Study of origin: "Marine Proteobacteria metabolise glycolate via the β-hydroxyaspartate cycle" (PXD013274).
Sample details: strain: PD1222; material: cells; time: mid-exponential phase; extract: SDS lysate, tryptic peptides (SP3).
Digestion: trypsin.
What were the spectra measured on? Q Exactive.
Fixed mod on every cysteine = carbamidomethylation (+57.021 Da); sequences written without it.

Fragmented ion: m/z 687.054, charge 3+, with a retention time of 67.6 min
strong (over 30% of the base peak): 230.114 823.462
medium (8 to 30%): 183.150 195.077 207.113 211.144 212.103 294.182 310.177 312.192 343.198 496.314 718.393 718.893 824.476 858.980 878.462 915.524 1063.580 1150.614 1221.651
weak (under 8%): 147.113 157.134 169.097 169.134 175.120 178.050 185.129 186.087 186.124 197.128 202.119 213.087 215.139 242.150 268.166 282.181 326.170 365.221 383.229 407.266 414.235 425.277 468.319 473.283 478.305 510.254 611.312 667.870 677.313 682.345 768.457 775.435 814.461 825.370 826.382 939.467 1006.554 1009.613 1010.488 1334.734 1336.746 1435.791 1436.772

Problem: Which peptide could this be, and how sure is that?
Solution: TQLAPLTLASGKPVATAEYK (0.99)

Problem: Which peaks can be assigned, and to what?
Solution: {"147.113": "y1", "310.177": "y2", "510.254": "y4", "682.345": "y6", "878.462": "y8", "1006.554": "y9", "1063.580": "y10", "1150.614": "y11", "1221.651": "y12", "1334.734": "y13", "667.870": "y13++", "1435.791": "y14", "718.393": "y14++", "823.462": "y16++", "858.980": "y17++", "915.524": "y18++", "230.114": "b2", "343.198": "b3", "414.235": "b4", "814.461": "y16-H2O++", "212.103": "b2-H2O", "213.087": "b2-NH3", "326.170": "b3-NH3", "202.119": "a2", "157.134": "int LA-CO", "169.097": "int AP", "169.134": "int PV-CO", "183.150": "int PL-CO", "185.129": "int LA", "186.124": "int GK", "197.128": "int PV", "211.144": "int PL", "215.139": "int LT", "242.150": "int QL", "268.166": "int PVA", "282.181": "int LAP", "294.182": "int PLT-H2O", "312.192": "int PLT", "383.229": "int APLT", "425.277": "int PLTL", "496.314": "int PLTLA", "718.893": "y14++ isotope"}

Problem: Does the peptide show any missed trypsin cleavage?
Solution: It has none.

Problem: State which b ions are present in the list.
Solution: b2, b3 and b4.

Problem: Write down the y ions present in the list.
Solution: y1, y2, y4, y6, y8, y9, y10, y11, y12, y13, y14, y16, y17 and y18.